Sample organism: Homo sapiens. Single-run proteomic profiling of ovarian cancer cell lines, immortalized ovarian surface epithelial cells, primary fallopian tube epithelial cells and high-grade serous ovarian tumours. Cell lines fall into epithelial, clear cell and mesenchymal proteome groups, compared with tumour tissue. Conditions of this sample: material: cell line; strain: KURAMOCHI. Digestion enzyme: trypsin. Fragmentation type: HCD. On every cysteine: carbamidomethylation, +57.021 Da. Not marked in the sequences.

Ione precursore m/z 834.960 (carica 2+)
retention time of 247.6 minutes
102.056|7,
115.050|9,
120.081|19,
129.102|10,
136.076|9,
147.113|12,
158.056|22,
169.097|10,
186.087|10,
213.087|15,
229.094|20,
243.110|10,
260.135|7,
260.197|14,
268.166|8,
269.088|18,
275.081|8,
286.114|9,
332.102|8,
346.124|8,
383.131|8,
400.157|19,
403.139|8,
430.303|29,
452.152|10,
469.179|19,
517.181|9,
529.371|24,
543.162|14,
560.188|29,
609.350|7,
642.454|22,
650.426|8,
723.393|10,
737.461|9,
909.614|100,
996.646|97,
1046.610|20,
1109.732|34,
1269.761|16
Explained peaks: 147.113 y1 +K, 260.197 y2 +L, 430.303 y4 +GL, 529.371 y5 +V, 642.454 y6 +I, 909.614 y9 +PAV, 996.646 y10 +S, 1109.732 y11 +L, 1269.761 y12 +C, 158.056 b1 +[Carbamyl]-N, 229.094 b2 +A, 286.114 b3 +G, 400.157 b4 +N, 560.188 b5 +C, 129.102 y1-H2O, 269.088 b3-NH3, 383.131 b4-NH3, 543.162 b5-NH3, 169.097 int PA, 243.110 int AGN, 268.166 int PAV, 275.081 int NC, 332.102 int GNC, 403.139 int AGNC
Leading candidate: [Carbamyl]-NAGNCLSPAVIVGLLK (99%)
Molecular formula: C72H125N21O22S; Cleavages seen: 12 of 15; Organism: Homo sapiens